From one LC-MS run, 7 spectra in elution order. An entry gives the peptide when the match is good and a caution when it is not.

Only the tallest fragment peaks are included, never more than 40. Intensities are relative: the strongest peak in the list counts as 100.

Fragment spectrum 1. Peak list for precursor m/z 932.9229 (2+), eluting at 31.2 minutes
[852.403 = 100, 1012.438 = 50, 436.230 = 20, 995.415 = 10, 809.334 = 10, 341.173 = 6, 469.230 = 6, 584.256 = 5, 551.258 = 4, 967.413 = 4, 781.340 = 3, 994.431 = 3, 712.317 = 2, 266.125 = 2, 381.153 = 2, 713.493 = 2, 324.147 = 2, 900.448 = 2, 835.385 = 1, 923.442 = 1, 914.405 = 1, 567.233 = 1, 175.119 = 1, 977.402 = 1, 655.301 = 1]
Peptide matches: no peptide assigned

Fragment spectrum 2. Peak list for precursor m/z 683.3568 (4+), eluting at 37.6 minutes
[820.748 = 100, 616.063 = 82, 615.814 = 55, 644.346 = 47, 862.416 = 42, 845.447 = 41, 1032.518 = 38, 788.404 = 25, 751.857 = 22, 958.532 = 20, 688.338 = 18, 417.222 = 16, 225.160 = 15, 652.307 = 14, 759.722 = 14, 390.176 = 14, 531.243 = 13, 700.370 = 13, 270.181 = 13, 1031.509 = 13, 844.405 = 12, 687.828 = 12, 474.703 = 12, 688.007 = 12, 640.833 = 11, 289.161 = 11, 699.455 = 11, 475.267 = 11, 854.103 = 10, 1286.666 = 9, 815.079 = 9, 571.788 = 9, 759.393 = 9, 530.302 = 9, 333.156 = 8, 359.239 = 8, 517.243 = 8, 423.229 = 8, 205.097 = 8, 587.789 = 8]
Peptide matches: unassigned

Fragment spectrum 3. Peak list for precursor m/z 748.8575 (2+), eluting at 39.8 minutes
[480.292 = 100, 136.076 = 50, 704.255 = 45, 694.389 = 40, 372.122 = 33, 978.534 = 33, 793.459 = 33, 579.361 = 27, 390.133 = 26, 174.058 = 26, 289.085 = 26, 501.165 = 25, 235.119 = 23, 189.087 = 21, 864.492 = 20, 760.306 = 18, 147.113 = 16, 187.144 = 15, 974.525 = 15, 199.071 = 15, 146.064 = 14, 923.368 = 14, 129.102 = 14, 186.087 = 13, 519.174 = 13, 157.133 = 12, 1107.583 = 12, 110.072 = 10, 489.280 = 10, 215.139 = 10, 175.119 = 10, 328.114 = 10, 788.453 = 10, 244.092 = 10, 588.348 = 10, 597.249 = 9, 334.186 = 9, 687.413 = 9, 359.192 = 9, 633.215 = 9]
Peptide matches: unassigned

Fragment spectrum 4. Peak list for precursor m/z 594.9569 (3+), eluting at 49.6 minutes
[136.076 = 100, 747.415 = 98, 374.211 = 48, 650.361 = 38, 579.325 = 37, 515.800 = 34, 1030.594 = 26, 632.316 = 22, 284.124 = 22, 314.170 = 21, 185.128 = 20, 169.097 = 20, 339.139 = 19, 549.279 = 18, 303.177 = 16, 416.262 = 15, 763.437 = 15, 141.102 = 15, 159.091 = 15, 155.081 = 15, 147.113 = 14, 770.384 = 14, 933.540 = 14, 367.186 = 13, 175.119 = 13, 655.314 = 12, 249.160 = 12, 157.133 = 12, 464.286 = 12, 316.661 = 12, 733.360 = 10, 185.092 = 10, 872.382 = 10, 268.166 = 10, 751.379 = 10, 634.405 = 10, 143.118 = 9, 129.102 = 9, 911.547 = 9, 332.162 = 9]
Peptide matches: none found
Some peaks fit a peptide that may have been co-isolated: HGSGPLTTPGIEAVGFIK (3+), giving 147.113 -> y1, 339.139 -> b4, 464.286 -> y4, 549.279 -> b6, 751.379 -> b8, 763.437 -> y7, 933.540 -> y9, 1030.594 -> y10

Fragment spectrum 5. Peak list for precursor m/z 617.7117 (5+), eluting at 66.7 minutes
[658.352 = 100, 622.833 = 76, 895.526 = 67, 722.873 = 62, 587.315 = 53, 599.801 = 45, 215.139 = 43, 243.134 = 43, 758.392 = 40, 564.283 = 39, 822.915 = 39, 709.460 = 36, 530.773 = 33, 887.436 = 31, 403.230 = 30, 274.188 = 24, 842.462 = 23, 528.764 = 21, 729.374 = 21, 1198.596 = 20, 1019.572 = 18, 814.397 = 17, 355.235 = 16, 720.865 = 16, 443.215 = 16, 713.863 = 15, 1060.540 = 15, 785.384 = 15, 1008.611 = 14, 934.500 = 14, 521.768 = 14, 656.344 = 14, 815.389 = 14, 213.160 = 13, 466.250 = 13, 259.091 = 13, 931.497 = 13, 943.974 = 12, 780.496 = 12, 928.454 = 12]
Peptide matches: not identified
Some peaks fit a peptide that may have been co-isolated: LVVSSENLIDAPVIVGPK (3+), giving 213.160 -> b2, 709.460 -> y7, 729.374 -> b7, 780.496 -> y8, 842.462 -> b8, 895.526 -> y9, 1008.611 -> y10

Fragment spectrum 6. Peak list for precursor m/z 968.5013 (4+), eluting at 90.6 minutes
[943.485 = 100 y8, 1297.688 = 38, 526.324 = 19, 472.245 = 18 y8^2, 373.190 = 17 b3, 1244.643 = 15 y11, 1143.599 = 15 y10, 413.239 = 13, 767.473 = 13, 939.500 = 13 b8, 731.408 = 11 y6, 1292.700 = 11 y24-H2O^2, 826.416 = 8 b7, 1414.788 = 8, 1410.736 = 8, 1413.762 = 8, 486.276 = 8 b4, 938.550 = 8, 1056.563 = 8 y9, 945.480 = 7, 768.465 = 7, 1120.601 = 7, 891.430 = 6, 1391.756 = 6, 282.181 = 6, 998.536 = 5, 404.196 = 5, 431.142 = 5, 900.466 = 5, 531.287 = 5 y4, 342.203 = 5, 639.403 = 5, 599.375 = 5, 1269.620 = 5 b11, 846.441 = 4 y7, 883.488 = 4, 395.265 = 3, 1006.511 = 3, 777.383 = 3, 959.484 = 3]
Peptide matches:
1. LVC(+57.02)LPNEIGC(+57.02)LTSLQTLALSENSLTSLPDSLENLR (prob. 0.90)
Monoisotopic mass: 3869.9755 Da
Precursor mass error: +0.2 ppm
Taxon: Psylliodes chrysocephalus

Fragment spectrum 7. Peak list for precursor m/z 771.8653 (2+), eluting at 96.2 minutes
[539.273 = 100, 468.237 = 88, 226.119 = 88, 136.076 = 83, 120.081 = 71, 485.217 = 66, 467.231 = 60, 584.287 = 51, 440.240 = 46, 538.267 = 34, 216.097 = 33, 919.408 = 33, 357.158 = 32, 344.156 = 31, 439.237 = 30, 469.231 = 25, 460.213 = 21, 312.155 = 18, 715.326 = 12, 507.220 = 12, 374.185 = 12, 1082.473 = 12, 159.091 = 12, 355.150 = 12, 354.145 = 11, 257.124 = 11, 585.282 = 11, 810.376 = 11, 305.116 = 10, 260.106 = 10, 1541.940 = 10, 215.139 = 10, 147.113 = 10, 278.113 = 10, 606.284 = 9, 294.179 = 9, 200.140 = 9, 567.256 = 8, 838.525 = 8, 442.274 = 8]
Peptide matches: no confident match

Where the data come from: The sample comes from Psylliodes chrysocephalus. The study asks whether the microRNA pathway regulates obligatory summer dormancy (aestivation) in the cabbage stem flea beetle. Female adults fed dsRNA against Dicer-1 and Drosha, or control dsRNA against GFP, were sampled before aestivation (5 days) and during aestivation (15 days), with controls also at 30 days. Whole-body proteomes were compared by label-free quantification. Enzyme used for proteolysis: trypsin. MS instrument: Q Exactive | fragmentation: HCD.